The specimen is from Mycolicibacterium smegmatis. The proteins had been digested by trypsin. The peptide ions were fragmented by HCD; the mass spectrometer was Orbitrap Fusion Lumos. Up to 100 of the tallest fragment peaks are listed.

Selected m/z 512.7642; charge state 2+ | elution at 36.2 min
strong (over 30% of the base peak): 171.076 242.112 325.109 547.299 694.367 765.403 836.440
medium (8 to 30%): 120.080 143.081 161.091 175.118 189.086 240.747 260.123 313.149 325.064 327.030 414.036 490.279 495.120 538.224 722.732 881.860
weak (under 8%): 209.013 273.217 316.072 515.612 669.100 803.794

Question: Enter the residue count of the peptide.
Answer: It contains 10 residues.

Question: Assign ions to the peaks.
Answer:
175.118	y1+
490.279	y4+
547.299	y5+
694.367	y6+
765.403	y7+
836.440	y8+
189.086	b2+
260.123	b3+
171.076	b2-H2O+
242.112	b3-H2O+
313.149	b4-H2O+
161.091	a2+
143.081	int. AA
120.080	immonium F

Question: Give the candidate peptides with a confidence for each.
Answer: STAAFGMALR (99%)

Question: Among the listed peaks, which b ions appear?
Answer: b2 and b3.

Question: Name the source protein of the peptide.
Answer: Cob(I)alamin adenosyltransferase (cobO, A0QVL5), residues 29 to 38 (other genes whose proteins hold it: 1).

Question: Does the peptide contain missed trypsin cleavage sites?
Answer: Missed cleavages: none.